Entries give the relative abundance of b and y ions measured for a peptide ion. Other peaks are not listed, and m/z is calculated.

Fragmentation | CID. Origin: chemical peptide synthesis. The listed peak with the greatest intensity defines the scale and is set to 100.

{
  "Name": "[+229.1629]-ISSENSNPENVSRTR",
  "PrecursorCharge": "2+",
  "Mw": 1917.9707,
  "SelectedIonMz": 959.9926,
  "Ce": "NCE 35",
  "masses": [343.254, 430.286, 431.230, 432.268, 517.318, 519.300, 618.368, 637.316, 646.361, 701.837, 732.411, 745.353, 760.404, 788.869, 822.413, 847.436, 861.454, 872.937, 961.479, 1072.549, 1159.581, 1187.574, 1273.624, 1301.617, 1400.686, 1402.667, 1487.718, 1576.731, 1643.819, 1744.866],
  "heights": [33, 19, 5, 5, 19, 5, 19, 19, 67, 10, 67, 14, 48, 14, 29, 33, 10, 52, 24, 10, 19, 100, 38, 14, 19, 10, 5, 10, 5, 19],
  "assignment": ["b1", "b2", "y7²⁺", "y3", "b3", "y4", "y5", "y11²⁺", "b4", "y12²⁺", "y6", "y13²⁺", "b5", "y14²⁺", "b13²⁺", "b6", "y7", "b14²⁺", "b7", "y9", "y10", "b9", "y11", "b10", "b11", "y12", "b12", "y14", "b13", "b14"]
}

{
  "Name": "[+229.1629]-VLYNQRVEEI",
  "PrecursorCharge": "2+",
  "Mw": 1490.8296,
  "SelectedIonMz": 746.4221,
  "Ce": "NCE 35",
  "masses": [329.239, 442.323, 502.298, 551.832, 605.386, 616.353, 645.357, 680.875, 719.429, 773.415, 847.488, 887.458, 1003.589, 1050.521, 1102.657, 1163.605, 1231.700],
  "heights": [31, 28, 35, 11, 20, 100, 5, 85, 16, 6, 10, 18, 1, 36, 2, 60, 3],
  "assignment": ["b1", "b2", "b6²⁺", "b7²⁺", "b3", "b8²⁺", "y5", "b9²⁺", "b4", "y6", "b5", "y7", "b6", "y8", "b7", "y9", "b8"]
}

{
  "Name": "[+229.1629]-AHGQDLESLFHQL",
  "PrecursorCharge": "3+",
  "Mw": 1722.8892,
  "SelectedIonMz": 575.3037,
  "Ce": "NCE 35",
  "masses": [248.147, 260.160, 301.207, 312.177, 329.190, 369.690, 397.219, 426.232, 438.266, 490.754, 495.288, 534.270, 544.288, 551.282, 590.812, 623.346, 657.372, 664.346, 732.875, 738.373, 744.404, 851.457, 873.446, 986.531, 1101.557],
  "heights": [10, 2, 2, 7, 4, 25, 5, 18, 20, 31, 7, 16, 11, 21, 5, 3, 100, 5, 10, 2, 11, 4, 7, 2, 1],
  "assignment": ["b3²⁺", "y2", "b1", "b4²⁺", "y5²⁺", "b5²⁺", "y3", "b6²⁺", "b2", "b7²⁺", "b3", "b8²⁺", "y4", "y9²⁺", "b9²⁺", "b4", "y5", "b10²⁺", "b11²⁺", "b5", "y6", "b6", "y7", "y8", "y9"]
}

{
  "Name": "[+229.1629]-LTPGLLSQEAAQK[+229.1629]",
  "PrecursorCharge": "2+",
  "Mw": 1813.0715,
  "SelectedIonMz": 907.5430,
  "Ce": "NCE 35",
  "masses": [343.254, 376.276, 444.302, 504.334, 541.355, 575.371, 598.376, 637.369, 646.409, 685.896, 711.460, 736.420, 775.451, 824.544, 911.576, 990.542, 1039.635, 1103.626, 1168.677, 1216.710, 1239.715, 1273.731, 1310.752, 1370.784, 1438.810, 1471.832],
  "heights": [31, 49, 60, 20, 1, 24, 10, 4, 33, 18, 27, 14, 19, 27, 2, 51, 6, 29, 17, 6, 10, 7, 8, 100, 10, 26],
  "assignment": ["b1", "y1", "b2", "y2", "b3", "y3", "b4", "y10²⁺", "y4", "y11²⁺", "b5", "y12²⁺", "y5", "b6", "b7", "y7", "b8", "y8", "b9", "y9", "b10", "y10", "b11", "y11", "b12", "y12"]
}

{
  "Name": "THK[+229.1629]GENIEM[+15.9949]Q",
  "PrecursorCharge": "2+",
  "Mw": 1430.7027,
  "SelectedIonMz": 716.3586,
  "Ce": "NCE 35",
  "masses": [239.114, 294.112, 423.154, 448.743, 505.285, 536.238, 569.806, 596.372, 597.305, 643.324, 650.281, 653.393, 665.835, 782.436, 836.345, 896.479, 1009.563, 1138.605, 1193.603],
  "heights": [6, 12, 6, 4, 20, 4, 48, 20, 12, 100, 8, 6, 4, 14, 10, 12, 34, 32, 20],
  "assignment": ["b2", "y2", "y3", "b6²⁺", "b7²⁺", "y4", "b8²⁺", "b3", "y8²⁺", "b9²⁺", "y5", "b4", "y9²⁺", "b5", "y7", "b6", "b7", "b8", "y8"]
}

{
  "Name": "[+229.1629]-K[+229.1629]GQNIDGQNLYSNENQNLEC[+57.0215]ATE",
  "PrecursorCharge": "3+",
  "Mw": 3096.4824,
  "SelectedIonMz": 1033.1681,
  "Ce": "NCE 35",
  "masses": [386.758, 443.779, 480.176, 500.321, 557.835, 586.345, 609.218, 650.375, 707.396, 722.303, 763.938, 772.508, 836.345, 845.470, 886.551, 888.986, 946.007, 964.404, 999.635, 1010.529, 1067.550, 1078.447, 1114.662, 1131.579, 1171.684, 1188.601, 1207.490, 1245.143, 1309.664, 1321.532, 1389.679, 1408.564, 1425.198, 1475.722, 1571.628, 1684.712, 1798.755],
  "heights": [2, 6, 5, 8, 16, 2, 4, 8, 17, 2, 54, 2, 11, 100, 4, 25, 13, 5, 2, 26, 14, 5, 6, 36, 1, 18, 3, 53, 62, 5, 16, 17, 25, 2, 8, 1, 1],
  "assignment": ["b3²⁺", "b4²⁺", "y4", "b5²⁺", "b6²⁺", "b7²⁺", "y5", "b8²⁺", "b9²⁺", "y6", "b10²⁺", "b3", "y7", "b11²⁺", "b4", "b12²⁺", "b13²⁺", "y8", "b5", "b14²⁺", "b15²⁺", "y9", "b6", "b16²⁺", "b7", "b17²⁺", "y10", "b18²⁺", "b19²⁺", "y11", "b20²⁺", "y12", "b21²⁺", "b22²⁺", "y13", "y14", "y15"]
}

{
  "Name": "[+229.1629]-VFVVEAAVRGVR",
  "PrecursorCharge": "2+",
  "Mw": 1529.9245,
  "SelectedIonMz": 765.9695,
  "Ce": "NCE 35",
  "masses": [274.187, 329.239, 331.209, 364.730, 429.251, 476.307, 487.310, 528.320, 575.375, 586.378, 600.869, 601.854, 629.379, 657.415, 674.444, 678.914, 728.453, 803.486, 857.495, 874.524, 945.561, 956.564, 1044.629, 1055.632, 1200.730, 1202.700, 1257.752, 1356.820],
  "heights": [1, 56, 33, 1, 1, 61, 13, 7, 66, 9, 42, 28, 16, 10, 45, 35, 85, 100, 26, 28, 31, 30, 23, 19, 24, 41, 3, 39],
  "assignment": ["y2", "b1", "y3", "y7²⁺", "y8²⁺", "b2", "y4", "y10²⁺", "b3", "y5", "b9²⁺", "y11²⁺", "b10²⁺", "y6", "b4", "b11²⁺", "y7", "b5", "y8", "b6", "b7", "y9", "b8", "y10", "b9", "y11", "b10", "b11"]
}

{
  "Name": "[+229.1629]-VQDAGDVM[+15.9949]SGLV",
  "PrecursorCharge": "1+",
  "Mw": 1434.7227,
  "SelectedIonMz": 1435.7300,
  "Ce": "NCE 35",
  "masses": [457.297, 572.324, 643.361, 700.383, 815.410, 864.413, 914.478, 1061.513, 1107.499, 1148.546, 1205.567, 1318.651],
  "heights": [5, 46, 12, 6, 100, 1, 46, 17, 4, 10, 12, 59],
  "assignment": ["b2", "b3", "b4", "b5", "b6", "y9", "b7", "b8", "y11", "b9", "b10", "b11"]
}

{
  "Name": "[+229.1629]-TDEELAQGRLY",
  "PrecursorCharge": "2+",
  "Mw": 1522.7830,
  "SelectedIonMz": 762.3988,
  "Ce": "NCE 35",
  "masses": [295.165, 331.218, 446.245, 451.266, 508.288, 539.780, 575.287, 597.293, 615.320, 636.346, 671.862, 704.330, 707.383, 817.414, 820.468, 888.451, 949.510, 1016.510, 1073.531, 1078.553, 1193.580],
  "heights": [2, 3, 28, 2, 7, 1, 9, 1, 44, 10, 100, 25, 10, 17, 16, 15, 13, 10, 3, 36, 7],
  "assignment": ["y2", "b1", "b2", "y3", "y4", "y9²⁺", "b3", "y10²⁺", "b9²⁺", "y5", "b10²⁺", "b4", "y6", "b5", "y7", "b6", "y8", "b7", "b8", "y9", "y10"]
}